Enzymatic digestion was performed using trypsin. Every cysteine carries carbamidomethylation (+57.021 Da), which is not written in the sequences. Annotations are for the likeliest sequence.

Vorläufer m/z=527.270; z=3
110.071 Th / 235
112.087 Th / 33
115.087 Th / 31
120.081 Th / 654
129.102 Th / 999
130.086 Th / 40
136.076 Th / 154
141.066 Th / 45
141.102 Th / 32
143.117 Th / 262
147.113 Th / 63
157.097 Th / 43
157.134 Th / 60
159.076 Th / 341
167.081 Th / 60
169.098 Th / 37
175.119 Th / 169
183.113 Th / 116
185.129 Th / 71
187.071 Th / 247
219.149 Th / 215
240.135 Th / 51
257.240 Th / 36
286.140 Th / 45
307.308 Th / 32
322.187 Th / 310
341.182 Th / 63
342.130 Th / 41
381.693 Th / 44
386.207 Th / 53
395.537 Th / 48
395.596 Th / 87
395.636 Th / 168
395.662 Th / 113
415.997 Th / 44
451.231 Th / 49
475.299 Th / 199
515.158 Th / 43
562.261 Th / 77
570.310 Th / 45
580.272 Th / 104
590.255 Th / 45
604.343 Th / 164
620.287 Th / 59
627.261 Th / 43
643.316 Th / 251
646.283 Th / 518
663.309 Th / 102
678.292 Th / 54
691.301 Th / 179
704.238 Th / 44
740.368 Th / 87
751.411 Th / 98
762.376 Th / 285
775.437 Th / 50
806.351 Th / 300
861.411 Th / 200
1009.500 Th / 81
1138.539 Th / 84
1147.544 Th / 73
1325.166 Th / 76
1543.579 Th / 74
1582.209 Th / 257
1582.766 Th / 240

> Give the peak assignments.
R-NH3 immonium (112.087); F immonium (120.081); y1-H2O (129.102); y1-NH3 (130.086); y1 (147.113); a2 (157.134); b2 (185.129); y4 (475.299); y5 (604.343); y6 (751.411); y8 (1009.500); y9 (1138.539)

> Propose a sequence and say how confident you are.
LAEKEEEFEATRK (confident, 99%)

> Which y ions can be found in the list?
y1, y4, y5, y6, y8 and y9.

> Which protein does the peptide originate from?
Paramyosin (A0A3Q0KIP4), residues 1562 to 1574 (not unique: other genes encoding it, 2).

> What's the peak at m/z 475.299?
m/z 475.299 = y4; the last 4 residues (ATRK), charge 1+.

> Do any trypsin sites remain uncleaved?
2 skipped, after K4 and R12.